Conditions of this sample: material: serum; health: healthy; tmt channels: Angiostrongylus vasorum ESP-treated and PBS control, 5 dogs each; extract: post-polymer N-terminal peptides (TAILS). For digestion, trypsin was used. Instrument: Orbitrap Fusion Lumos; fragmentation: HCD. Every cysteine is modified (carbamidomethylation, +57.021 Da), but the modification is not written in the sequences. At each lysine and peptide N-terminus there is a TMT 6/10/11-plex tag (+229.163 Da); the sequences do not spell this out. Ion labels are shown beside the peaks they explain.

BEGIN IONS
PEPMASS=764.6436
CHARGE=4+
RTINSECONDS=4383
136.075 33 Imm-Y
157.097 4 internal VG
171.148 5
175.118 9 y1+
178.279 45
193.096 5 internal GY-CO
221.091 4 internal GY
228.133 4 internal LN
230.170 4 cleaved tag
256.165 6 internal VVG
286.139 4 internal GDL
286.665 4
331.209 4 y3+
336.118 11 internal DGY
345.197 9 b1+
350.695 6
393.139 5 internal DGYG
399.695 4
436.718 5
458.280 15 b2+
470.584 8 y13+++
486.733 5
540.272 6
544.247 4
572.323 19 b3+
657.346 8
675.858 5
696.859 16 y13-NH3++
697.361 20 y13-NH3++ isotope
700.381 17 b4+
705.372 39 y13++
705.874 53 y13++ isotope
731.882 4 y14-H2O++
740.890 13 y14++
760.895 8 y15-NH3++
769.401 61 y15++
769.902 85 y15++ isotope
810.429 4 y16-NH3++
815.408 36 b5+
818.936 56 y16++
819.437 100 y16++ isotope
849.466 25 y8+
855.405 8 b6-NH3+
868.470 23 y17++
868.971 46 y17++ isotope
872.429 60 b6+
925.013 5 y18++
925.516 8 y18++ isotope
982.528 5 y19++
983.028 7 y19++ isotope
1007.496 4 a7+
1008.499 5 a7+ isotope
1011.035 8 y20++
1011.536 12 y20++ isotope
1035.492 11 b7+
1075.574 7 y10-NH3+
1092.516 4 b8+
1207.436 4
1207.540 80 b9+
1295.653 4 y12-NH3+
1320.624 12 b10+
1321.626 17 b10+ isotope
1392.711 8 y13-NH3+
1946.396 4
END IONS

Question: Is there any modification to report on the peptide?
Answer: No, none to report.

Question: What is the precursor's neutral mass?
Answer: 3054.545 Da, from (m/z − 1.00728) × 4.

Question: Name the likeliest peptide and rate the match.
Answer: DLNQDGYGDLVVGAPGYSRPGHVQVGR (confidence 0.99)